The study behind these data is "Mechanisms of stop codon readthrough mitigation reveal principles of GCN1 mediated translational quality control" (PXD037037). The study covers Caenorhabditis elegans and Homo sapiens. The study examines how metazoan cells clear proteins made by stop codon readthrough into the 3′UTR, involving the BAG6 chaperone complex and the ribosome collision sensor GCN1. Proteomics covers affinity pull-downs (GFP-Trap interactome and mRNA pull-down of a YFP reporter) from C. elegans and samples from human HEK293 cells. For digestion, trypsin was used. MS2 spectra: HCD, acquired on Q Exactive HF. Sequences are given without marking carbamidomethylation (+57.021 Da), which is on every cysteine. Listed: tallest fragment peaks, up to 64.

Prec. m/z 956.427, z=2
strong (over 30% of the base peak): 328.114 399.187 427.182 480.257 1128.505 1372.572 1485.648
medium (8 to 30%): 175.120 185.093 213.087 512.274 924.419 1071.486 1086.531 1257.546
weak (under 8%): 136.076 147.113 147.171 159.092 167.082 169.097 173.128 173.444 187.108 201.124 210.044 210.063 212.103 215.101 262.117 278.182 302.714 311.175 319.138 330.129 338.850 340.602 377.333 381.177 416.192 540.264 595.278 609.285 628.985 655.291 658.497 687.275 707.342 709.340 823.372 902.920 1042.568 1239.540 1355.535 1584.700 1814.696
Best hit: PDDVLDEGFTNNDGTFR
Est. probability: 99%
Modifications: none | Molecular formula: C81H118N22O32 | Taxon: Caenorhabditis elegans | Neutral mass: 1910.839 Da | Specificity: one end was not made by the enzyme
Assignments: 175.120 = y1, 185.093 = a2, 187.108 = int(DV-CO), 213.087 = b2, 215.101 = int(DV), 328.114 = b3, 330.129 = int(DDV), 399.187 = a4, 427.182 = b4, 480.257 = y4, 512.274 = a5, 540.264 = b5, 595.278 = y5, 655.291 = b6, 823.372 = y7, 924.419 = y8, 1071.486 = y9, 1128.505 = y10, 1239.540 = y11-H2O, 1257.546 = y11, 1355.535 = y12-NH3, 1372.572 = y12, 1485.648 = y13, 1584.700 = y14